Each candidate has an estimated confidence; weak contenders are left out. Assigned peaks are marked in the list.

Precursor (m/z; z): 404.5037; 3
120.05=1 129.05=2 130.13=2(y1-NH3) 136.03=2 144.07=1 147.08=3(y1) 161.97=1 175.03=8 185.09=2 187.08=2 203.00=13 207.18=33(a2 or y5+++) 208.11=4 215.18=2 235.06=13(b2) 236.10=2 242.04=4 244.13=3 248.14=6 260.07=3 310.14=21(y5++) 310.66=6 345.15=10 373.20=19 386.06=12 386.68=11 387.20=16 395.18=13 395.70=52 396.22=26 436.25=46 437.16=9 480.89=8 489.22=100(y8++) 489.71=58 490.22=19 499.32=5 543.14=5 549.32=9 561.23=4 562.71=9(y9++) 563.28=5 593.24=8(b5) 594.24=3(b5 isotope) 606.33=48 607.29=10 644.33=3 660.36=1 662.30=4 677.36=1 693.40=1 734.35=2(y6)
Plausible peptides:
#1 SFNEDYGDHK - 95%
Precursor mass error: +0.2 ppm; Explained intensity: 30%; Species: Saccharomyces cerevisiae; Residues the ladder does not order: N3-E4, Y6-H9

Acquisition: This sample is of Saccharomyces cerevisiae origin. The sample: material: Rad3-protein A immunoprecipitate (TFIIH) from whole-cell extract; medium: CSM minus leucine; extract: IgG pull-down, TEV elution, trypsin digest. Enzyme used for proteolysis: trypsin. Spectrometer: Orbitrap Eclipse. Fragment masses are of low resolution, good to about 0.5 m/z.